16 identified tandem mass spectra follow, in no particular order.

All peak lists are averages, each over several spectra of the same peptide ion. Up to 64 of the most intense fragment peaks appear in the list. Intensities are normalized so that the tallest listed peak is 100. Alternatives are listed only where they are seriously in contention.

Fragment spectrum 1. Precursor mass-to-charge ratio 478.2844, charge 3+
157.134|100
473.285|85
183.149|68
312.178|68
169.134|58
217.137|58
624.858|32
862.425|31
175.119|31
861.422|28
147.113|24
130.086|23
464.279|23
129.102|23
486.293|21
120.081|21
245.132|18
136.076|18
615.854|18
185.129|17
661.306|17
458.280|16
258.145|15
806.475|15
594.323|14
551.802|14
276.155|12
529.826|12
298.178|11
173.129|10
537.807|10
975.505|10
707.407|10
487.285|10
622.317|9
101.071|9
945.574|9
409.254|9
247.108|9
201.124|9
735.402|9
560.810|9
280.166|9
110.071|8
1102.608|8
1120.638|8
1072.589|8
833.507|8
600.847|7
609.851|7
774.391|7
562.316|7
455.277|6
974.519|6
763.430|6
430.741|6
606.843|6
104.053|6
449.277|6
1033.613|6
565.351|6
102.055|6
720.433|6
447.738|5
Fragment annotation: 129.102 y1-H2O, 130.086 y1-NH3, 147.113 y1, 157.134 a2, 185.129 b2, 615.854 y12-H2O++, 624.858 y12++, 720.433 y6, 833.507 y7, 1033.613 y9, 1102.608 y10-H2O, 1120.638 y10
Match: ALGASSILVLPIEK and a sodium ion in place of a proton (+21.982 Da), position not fixed by the fragments, probability 0.90

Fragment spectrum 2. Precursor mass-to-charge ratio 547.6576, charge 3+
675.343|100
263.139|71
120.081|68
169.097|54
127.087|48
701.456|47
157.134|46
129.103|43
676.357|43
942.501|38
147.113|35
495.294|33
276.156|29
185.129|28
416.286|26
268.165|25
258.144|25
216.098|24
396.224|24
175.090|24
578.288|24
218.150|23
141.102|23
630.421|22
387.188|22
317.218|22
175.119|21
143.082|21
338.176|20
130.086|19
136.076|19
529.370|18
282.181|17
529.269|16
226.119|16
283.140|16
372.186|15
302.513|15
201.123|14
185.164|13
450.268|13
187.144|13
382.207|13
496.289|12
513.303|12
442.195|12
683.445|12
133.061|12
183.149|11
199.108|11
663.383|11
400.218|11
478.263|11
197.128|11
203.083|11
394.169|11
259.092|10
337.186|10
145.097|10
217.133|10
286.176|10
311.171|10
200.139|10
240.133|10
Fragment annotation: 129.103 y1-H2O, 130.086 y1-NH3, 147.113 y1, 157.134 a2, 185.129 b2, 200.139 y2-H2O, 201.123 y2-NH3, 218.150 y2, 268.165 b3-H2O, 286.176 b3, 317.218 y3, 382.207 b4-H2O, 400.218 b4, 416.286 y4, 495.294 b5-H2O, 496.289 b5-H2O 13C, 513.303 b5, 529.370 y5, 630.421 y6, 683.445 y7-H2O, 701.456 y7
Match: ALTNLVGN[+0.9840]GVATIVVAK, probability 0.99
PTMs: deamidation on N8
Theoretical neutral mass: 1639.9509 Da
Matched intensity: 33%

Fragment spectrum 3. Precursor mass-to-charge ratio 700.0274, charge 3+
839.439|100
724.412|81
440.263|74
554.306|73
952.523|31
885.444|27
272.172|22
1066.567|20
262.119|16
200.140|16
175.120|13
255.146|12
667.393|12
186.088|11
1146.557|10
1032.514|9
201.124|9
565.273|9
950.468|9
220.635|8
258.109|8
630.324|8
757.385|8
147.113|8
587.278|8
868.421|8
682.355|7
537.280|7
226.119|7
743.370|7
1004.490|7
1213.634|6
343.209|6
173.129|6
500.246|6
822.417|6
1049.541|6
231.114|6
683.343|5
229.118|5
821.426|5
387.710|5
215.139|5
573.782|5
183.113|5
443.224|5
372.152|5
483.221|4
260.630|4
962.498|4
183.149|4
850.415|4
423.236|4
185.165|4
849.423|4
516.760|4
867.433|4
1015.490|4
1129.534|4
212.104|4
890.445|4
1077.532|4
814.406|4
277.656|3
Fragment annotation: 173.129 int. SL-CO, 175.120 y1, 183.113 int. SL-H2O, 186.088 int. GQ, 201.124 int. SL, 212.104 int. NP, 220.635 y4++, 229.118 int. LD, 255.146 y2-NH3, 258.109 b3, 262.119 int. FN, 272.172 y2, 277.656 y5++, 343.209 y3, 372.152 b4, 423.236 y4-NH3, 440.263 y4, 443.224 b9++, 483.221 b5-NH3, 500.246 b5, 516.760 b10++, 537.280 y5-NH3, 554.306 y5, 565.273 b11-NH3++, 573.782 b11++, 587.278 b6, 630.324 b12++, 667.393 y6, 682.355 b7-H2O, 683.343 b7-NH3, 724.412 y7, 757.385 b8, 821.426 y8-H2O, 822.417 y8-NH3, 839.439 y8, 867.433 b9-H2O, 868.421 b9-NH3, 885.444 b9, 952.523 y9, 1015.490 b10-NH3, 1032.514 b10, 1049.541 y10-NH3, 1066.567 y10, 1129.534 b11-NH3, 1146.557 b11, 1213.634 y11
Match: AADNKSLGQFNLDGINPAPR, probability 0.99
PTMs: none
Theoretical neutral mass: 2097.0603 Da
Matched intensity: 87%

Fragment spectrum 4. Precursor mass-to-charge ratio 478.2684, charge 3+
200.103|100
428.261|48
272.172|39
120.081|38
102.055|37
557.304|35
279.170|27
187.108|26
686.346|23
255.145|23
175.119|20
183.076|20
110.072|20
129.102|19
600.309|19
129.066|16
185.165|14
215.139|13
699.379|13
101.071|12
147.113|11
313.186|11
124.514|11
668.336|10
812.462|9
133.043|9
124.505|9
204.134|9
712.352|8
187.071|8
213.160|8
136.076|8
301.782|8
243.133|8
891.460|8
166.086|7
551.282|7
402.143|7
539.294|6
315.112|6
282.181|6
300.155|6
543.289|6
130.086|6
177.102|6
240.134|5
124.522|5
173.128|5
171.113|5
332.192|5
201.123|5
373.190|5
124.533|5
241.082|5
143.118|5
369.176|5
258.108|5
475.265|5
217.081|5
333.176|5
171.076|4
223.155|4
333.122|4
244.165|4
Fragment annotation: 101.071 a2, 102.055 imm(E), 110.072 imm(H), 129.066 b2, 129.102 y1-H2O, 130.086 y1-NH3, 147.113 y1, 187.108 y2-NH3, 204.134 y2, 258.108 b3, 332.192 y4, 475.265 y10++, 543.289 y6, 600.309 y7, 699.379 y8, 812.462 y9
Match: AGEILHLVGPNGAGK, probability 0.99
PTMs: none
Theoretical neutral mass: 1431.7834 Da
Matched intensity: 25%

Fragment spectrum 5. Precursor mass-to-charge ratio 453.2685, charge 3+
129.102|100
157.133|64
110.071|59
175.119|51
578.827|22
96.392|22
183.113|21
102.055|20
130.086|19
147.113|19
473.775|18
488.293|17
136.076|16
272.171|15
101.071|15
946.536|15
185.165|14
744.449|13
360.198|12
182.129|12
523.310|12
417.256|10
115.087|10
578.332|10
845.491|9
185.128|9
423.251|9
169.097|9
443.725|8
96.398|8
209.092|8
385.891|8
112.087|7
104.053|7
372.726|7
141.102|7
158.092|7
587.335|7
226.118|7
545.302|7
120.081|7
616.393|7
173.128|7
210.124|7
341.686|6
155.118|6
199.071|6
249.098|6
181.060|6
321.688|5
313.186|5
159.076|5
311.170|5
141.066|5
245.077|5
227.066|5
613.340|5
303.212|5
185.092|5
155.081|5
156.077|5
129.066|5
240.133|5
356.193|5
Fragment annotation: 101.071 imm(Q), 112.087 imm(R-NH3), 157.133 a2, 158.092 y1-NH3, 175.119 y1, 185.128 b2, 313.186 b3, 360.198 y3, 372.726 y7++, 423.251 y8++, 473.775 y9++, 488.293 y4, 523.310 y10++, 578.332 y11-H2O++, 578.827 y11-NH3++, 587.335 y11++, 616.393 y5, 744.449 y7, 845.491 y8, 946.536 y9
Match: AIQVTTGAKKANR, probability 0.99
PTMs: none
Theoretical neutral mass: 1356.7837 Da
Matched intensity: 38%

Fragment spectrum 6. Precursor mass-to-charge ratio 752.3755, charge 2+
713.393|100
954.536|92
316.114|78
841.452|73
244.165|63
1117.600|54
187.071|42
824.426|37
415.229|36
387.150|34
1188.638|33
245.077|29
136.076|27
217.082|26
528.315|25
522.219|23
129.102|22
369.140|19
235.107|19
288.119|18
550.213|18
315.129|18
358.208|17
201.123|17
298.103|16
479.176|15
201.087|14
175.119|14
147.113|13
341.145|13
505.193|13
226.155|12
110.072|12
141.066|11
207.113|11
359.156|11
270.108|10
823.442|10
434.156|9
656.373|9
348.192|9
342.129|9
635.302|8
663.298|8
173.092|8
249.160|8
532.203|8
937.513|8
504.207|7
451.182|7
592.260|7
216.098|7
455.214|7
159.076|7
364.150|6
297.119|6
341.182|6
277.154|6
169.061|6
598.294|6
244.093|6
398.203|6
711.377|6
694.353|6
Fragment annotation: 129.102 y1-H2O, 136.076 imm(Y), 147.113 y1, 159.076 a2, 169.061 b2-H2O, 173.092 int. EA-CO, 187.071 b2, 201.087 int. EA, 207.113 int. AY-CO, 217.082 int. N[+0.9840]E-CO, 226.155 y2-H2O, 235.107 int. AY, 244.165 y2, 245.077 int. N[+0.9840]E, 249.160 int. YL-CO, 277.154 int. YL, 288.119 a3, 298.103 b3-H2O, 316.114 b3, 341.182 y3-NH3, 348.192 int. AYL, 358.208 y3, 359.156 a4, 364.150 int. EAY, 369.140 b4-H2O, 387.150 b4, 398.203 y4-NH3, 415.229 y4, 479.176 int. N[+0.9840]EAY, 522.219 a5, 528.315 y5, 532.203 b5-H2O, 550.213 b5, 635.302 a6, 656.373 y6, 663.298 b6, 713.393 y7, 824.426 y8-NH3, 841.452 y8, 937.513 y9-NH3, 954.536 y9, 1117.600 y10, 1188.638 y11
Match: AN[+0.9840]EAYLQGQLGNPK, probability 0.99
PTMs: deamidation on N2
Theoretical neutral mass: 1502.7365 Da
Matched intensity: 84%

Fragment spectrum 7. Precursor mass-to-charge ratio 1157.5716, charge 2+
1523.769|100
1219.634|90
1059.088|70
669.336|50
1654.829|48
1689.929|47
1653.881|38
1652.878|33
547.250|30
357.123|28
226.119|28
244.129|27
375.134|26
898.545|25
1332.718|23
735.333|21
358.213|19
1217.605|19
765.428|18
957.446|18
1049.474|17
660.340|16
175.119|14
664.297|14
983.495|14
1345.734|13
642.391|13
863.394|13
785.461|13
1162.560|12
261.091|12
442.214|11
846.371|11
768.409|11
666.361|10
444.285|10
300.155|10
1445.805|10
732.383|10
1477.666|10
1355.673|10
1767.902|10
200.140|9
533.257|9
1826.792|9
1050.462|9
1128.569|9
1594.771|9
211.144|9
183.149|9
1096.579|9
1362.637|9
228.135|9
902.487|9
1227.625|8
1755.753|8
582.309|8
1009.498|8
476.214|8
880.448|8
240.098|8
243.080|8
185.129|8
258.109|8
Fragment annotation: 175.119 y1, 476.214 b4, 547.250 b5, 660.340 b6, 669.336 y5, 768.409 y6, 983.495 y8, 1096.579 y9, 1227.625 y10, 1355.673 y11, 1523.769 y13, 1654.829 y14, 1767.902 y15
Match: AFEQAIMPAQMLSQVPYFSR, probability 0.99
PTMs: none
Theoretical neutral mass: 2313.1286 Da
Matched intensity: 27%

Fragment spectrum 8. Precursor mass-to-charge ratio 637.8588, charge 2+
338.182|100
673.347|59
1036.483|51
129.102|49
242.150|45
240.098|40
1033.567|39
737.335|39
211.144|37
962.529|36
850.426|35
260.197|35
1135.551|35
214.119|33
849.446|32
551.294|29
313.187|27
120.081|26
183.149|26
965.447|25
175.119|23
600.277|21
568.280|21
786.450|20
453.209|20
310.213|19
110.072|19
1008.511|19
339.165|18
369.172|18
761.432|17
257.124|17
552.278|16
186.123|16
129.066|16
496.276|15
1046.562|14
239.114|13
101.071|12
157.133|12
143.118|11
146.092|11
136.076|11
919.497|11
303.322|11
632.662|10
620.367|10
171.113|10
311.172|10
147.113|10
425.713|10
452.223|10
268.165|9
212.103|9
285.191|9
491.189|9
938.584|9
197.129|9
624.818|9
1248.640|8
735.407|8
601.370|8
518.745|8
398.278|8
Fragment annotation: 101.071 a2, 120.081 imm(F), 129.066 b2, 242.150 b3, 260.197 y2, 285.191 a4, 313.187 b4, 491.189 int. NDNF, 735.407 y6, 849.446 y7, 962.529 y8, 1033.567 y9
Match: AGIALNDNFVKL, probability 0.99
PTMs: none
Theoretical neutral mass: 1273.7030 Da
Matched intensity: 21%

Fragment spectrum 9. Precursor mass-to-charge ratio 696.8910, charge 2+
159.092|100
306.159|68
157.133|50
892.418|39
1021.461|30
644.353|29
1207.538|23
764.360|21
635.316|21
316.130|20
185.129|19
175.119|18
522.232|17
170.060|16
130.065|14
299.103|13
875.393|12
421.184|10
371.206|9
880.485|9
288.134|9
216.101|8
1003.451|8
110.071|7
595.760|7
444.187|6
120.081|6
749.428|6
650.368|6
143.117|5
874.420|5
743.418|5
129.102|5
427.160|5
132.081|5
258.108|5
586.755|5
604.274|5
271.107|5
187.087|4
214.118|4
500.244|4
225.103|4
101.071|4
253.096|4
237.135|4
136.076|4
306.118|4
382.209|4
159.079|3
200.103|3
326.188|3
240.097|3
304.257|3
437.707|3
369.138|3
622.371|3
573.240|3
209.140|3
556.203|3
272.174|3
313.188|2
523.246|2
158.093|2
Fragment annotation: 110.071 imm(H), 120.081 imm(F), 158.093 y1-NH3, 175.119 y1, 200.103 b3, 313.188 b4, 382.209 b5-H2O, 622.371 a7, 644.353 y6, 650.368 b7, 743.418 y7, 749.428 b8, 880.485 y8
Match: AAGLSIHVPFAPGR, probability 0.90
PTMs: none
Theoretical neutral mass: 1391.7674 Da
Matched intensity: 14%

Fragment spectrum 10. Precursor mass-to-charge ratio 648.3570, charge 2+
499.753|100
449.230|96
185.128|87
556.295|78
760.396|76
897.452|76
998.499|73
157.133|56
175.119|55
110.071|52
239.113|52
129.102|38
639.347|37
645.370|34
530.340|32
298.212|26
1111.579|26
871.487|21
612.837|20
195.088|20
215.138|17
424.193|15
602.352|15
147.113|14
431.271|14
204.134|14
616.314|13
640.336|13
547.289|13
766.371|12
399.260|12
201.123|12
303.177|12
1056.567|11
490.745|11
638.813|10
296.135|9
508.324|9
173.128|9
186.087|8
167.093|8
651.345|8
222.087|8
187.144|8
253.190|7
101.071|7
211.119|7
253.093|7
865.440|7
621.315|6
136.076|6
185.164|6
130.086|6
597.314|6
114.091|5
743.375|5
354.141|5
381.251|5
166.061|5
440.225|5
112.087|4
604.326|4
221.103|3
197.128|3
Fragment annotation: 101.071 imm(Q), 110.071 imm(H), 112.087 imm(R-NH3), 157.133 a2, 175.119 y1, 185.128 b2, 187.144 int. LT-CO, 197.128 int. LT-H2O, 211.119 int. TH-CO, 215.138 int. LT, 221.103 int. TH-H2O, 239.113 int. TH, 253.093 int. HD, 298.212 b3, 303.177 y2, 354.141 int. THD, 381.251 b4-H2O, 399.260 b4, 431.271 y3, 440.225 y7-H2O++, 449.230 y7++, 490.745 y8-H2O++, 499.753 y8++, 530.340 y4, 547.289 y9-H2O++, 556.295 y9++, 604.326 y10-NH3++, 612.837 y10++, 639.347 precursor-H2O++, 645.370 y5, 651.345 b6, 760.396 y6, 766.371 b7, 865.440 b8, 897.452 y7, 998.499 y8, 1111.579 y9
Match: ALLTHDDVKQR, probability 0.99
PTMs: none
Theoretical neutral mass: 1294.6993 Da
Matched intensity: 79%

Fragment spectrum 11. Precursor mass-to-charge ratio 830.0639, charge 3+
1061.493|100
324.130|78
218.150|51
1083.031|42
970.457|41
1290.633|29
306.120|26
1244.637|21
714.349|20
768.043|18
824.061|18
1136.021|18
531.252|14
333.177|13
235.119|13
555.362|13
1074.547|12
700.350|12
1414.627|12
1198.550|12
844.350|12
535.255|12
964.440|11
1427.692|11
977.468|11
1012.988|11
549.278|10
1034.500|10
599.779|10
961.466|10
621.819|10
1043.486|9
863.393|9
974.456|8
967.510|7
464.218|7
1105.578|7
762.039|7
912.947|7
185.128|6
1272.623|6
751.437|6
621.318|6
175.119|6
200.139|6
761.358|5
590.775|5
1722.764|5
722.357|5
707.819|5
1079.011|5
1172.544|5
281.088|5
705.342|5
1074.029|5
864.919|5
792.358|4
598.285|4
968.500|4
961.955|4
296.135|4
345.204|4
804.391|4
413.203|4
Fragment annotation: 200.139 y2-H2O, 218.150 y2, 235.119 int. HP, 296.135 a3, 306.120 b3-H2O, 324.130 b3, 333.177 y3, 413.203 int. PDSL, 464.218 y4, 531.252 y10++, 535.255 y5, 549.278 b5, 590.775 y11-H2O++, 598.285 int. PTAQEA, 599.779 y11++, 705.342 b13-H2O++, 707.819 y13++, 714.349 b13++, 722.357 y20+++, 761.358 b7, 768.043 y21+++, 792.358 y7, 804.391 b15-H2O++, 824.061 precursor-H2O+++, 863.393 y8, 912.947 b17++, 961.466 b9, 964.440 y9, 970.457 y18++, 977.468 b18++, 1012.988 b19++, 1034.500 y19++, 1043.486 y10-H2O, 1061.493 y10, 1074.029 y20-H2O++, 1083.031 y20++, 1136.021 b21++, 1198.550 y11, 1272.623 b12-H2O, 1290.633 b12, 1414.627 y13, 1427.692 b13
Match: ADHPKPDSLISEHPTAQEAMDAK, probability 0.99
PTMs: none
Theoretical neutral mass: 2487.1700 Da
Matched intensity: 80%

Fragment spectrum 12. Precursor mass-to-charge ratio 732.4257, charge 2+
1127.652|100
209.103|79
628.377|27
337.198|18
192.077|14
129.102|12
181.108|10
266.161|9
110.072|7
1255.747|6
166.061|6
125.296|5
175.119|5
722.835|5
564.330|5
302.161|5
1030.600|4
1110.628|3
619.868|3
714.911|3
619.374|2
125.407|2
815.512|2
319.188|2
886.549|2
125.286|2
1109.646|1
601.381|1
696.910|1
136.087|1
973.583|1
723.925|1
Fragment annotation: 110.072 imm(H), 175.119 y1, 181.108 a2, 209.103 b2, 266.161 int. HK, 319.188 b3-H2O, 337.198 b3, 564.330 y11++, 601.381 y5, 619.374 y12-H2O++, 619.868 y12-NH3++, 628.377 y12++, 696.910 y13++, 815.512 y7, 886.549 y8, 973.583 y9, 1030.600 y10, 1109.646 y11-H2O, 1110.628 y11-NH3, 1127.652 y11, 1255.747 y12
Match: AHKPGSATIALNKR, probability 0.99
PTMs: none
Theoretical neutral mass: 1462.8368 Da
Matched intensity: 84%

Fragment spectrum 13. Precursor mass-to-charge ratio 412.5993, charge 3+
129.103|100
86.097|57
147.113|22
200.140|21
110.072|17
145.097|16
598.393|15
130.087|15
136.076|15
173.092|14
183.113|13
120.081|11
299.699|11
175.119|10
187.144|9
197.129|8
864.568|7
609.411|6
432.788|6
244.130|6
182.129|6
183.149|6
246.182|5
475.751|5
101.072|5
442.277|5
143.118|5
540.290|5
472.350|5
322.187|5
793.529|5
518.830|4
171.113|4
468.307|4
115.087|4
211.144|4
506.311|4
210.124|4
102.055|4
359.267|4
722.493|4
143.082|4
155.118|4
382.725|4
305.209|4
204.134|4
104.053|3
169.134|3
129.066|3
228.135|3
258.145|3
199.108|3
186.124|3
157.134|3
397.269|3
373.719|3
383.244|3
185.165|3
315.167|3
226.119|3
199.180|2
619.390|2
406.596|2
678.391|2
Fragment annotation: 86.097 imm(L/I), 110.072 imm(H), 129.103 y1-H2O, 130.087 y1-NH3, 147.113 y1, 182.129 b2-H2O, 183.113 b2-NH3, 200.140 b2, 226.119 int. TAA-H2O, 244.130 int. TAA, 246.182 y2, 305.209 y5++, 315.167 int. TAAA, 322.187 int. ALH, 359.267 y3, 373.719 b8-H2O++, 382.725 b8++, 397.269 y7++, 406.596 precursor-H2O+++, 432.788 y8++, 468.307 y9++, 472.350 y4, 518.830 y10++, 609.411 y5, 722.493 y6, 793.529 y7, 864.568 y8
Match: AKTAAALHILVK, probability 0.99
PTMs: none
Theoretical neutral mass: 1234.7761 Da
Matched intensity: 61%

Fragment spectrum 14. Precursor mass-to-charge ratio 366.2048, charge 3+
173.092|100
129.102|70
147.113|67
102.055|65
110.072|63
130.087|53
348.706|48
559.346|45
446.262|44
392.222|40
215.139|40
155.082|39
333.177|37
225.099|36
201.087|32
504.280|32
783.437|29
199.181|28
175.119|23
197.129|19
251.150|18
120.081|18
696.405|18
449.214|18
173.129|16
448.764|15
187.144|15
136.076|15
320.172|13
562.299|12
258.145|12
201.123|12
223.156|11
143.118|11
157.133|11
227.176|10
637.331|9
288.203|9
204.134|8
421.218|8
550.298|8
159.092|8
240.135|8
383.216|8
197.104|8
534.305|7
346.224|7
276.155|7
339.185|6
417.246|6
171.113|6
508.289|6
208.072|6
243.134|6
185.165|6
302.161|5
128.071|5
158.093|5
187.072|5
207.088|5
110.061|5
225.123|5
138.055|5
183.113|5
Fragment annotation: 102.055 imm(E), 110.072 imm(H), 129.102 y1-H2O, 130.087 y1-NH3, 143.118 int. LG-CO, 147.113 y1, 171.113 int. LG, 173.092 a2, 173.129 int. LS-CO, 183.113 int. LS-H2O, 187.072 int. GE, 197.104 int. SH-CO, 199.181 int. LL-CO, 201.087 b2, 201.123 int. LS, 207.088 int. SH-H2O, 215.139 int. EL-CO, 223.156 int. HL-CO, 225.099 int. SH, 225.123 int. EL-H2O, 227.176 int. LL, 243.134 int. EL, 251.150 int. HL, 258.145 y2-H2O, 276.155 y2, 333.177 y3, 348.706 y6++, 383.216 y7-H2O++, 392.222 y7++, 446.262 y4, 448.764 y8++, 504.280 y9-H2O++, 559.346 y5, 696.405 y6, 783.437 y7
Match: AELSHLLGEK, probability 0.99
PTMs: none
Theoretical neutral mass: 1095.5924 Da
Matched intensity: 77%

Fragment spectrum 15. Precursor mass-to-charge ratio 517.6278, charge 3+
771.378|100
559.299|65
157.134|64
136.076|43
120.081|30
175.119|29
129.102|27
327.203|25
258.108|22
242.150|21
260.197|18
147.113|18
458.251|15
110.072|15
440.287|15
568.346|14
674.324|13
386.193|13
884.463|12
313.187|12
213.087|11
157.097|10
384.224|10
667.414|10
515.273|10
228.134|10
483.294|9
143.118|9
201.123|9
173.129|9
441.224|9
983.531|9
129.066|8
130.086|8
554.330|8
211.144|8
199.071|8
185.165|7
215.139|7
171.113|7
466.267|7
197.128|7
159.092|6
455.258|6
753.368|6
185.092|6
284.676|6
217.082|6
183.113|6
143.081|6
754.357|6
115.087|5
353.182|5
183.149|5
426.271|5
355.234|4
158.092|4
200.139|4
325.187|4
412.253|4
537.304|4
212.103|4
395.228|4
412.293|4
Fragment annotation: 115.087 int. AA-CO, 143.081 int. AA, 157.134 a2, 158.092 y1-NH3, 159.092 imm(W), 175.119 y1, 183.149 int. LP-CO, 185.092 int. PD-CO, 199.071 int. DT-H2O, 200.139 int. QV-CO, 211.144 int. LP, 213.087 int. PD, 217.082 int. DT, 228.134 int. QV, 242.150 int. LQ, 313.187 int. ALQ, 327.203 b4, 384.224 int. AALQ, 386.193 y6++, 412.253 int. ALQV, 412.293 a5, 440.287 b5, 441.224 y3-NH3, 458.251 y3, 559.299 y4, 568.346 b6, 667.414 b7, 674.324 y5, 753.368 y6-H2O, 754.357 y6-NH3, 771.378 y6, 884.463 y7, 983.531 y8
Match: AIAALQVLPDTPWR, probability 0.99
PTMs: none
Theoretical neutral mass: 1549.8617 Da
Matched intensity: 61%

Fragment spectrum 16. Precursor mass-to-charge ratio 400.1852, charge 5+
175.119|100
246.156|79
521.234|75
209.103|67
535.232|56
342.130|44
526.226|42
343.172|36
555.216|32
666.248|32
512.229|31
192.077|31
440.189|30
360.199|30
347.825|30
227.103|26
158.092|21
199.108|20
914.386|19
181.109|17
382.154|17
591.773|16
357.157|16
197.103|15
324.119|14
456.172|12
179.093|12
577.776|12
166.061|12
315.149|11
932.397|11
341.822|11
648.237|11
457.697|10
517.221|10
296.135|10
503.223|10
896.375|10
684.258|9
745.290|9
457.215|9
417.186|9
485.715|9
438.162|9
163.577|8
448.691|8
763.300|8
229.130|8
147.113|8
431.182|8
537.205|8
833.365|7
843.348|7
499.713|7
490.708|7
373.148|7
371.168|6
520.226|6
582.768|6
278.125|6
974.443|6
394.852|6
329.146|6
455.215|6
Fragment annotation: 158.092 y1-NH3, 175.119 y1, 181.109 a2, 199.108 int. PE-CO, 209.103 b2, 227.103 int. PE, 229.130 y2-NH3, 246.156 y2, 278.125 b3-H2O, 296.135 b3, 324.119 int. PED-H2O, 329.146 b6++, 342.130 int. PED, 343.172 y3-NH3, 357.157 b10+++, 360.199 y3, 394.852 b11+++, 455.215 int. LPED, 456.172 int. PEDN, 457.215 y4-NH3, 457.697 b9-H2O++, 520.226 b5, 526.226 b10-H2O++, 535.232 b10++, 582.768 b11-H2O++, 591.773 b11++, 914.386 b9-H2O, 932.397 b9
Match: AHSHSHTSSHLPEDNNAR, probability 0.99
PTMs: none
Theoretical neutral mass: 1995.8896 Da
Matched intensity: 57%

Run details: The sample was obtained from Escherichia coli. Note that fragmentation was by HCD.